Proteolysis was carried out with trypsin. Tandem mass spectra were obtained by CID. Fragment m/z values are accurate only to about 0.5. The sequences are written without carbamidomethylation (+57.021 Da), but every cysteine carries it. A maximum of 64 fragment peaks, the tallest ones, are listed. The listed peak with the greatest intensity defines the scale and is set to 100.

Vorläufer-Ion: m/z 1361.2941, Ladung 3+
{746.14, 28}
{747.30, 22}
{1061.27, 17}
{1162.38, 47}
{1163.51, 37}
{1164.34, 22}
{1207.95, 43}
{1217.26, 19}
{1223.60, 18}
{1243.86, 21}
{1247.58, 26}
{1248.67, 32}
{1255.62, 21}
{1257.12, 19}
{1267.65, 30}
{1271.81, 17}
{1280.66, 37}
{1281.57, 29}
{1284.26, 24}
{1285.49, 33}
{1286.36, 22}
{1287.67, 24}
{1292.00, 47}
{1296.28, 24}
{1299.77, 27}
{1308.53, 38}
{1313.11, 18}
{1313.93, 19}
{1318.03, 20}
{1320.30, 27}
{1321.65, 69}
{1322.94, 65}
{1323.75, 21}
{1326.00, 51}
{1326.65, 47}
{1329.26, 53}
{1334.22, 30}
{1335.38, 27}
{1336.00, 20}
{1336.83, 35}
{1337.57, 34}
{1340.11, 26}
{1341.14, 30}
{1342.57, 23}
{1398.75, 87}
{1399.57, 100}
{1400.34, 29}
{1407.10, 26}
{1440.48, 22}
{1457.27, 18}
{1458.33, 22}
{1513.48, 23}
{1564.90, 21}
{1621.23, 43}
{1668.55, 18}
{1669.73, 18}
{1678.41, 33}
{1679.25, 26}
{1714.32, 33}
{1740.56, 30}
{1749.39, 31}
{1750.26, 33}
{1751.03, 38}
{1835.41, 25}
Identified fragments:
mz,ion
746.14,y8
1061.27,y11
1162.38,y12
1398.75,y26++
1513.48,y28++
1621.23,y30++
1678.41,y31++
1749.39,y33++
1285.49,b13
1280.66,b24++
1668.55,b31++
1341.14,y25-H2O++
1271.81,b24-H2O++
1163.51,y12 13C
1286.36,b13 13C
Sequence: IGNEGLAADLTDDPDTEEALKEFDFLVTAEDGEGAGEAR with an M+1 precursor (long shot, 30%); else IGN(+0.98)EGLAADLTDDPDTEEALKEFDFLVTAEDGEGAGEAR (long shot, 10%); else another sequence or form (toss-up, 60%)
Measured neutral mass: 4080.860 Da (M+1 peak)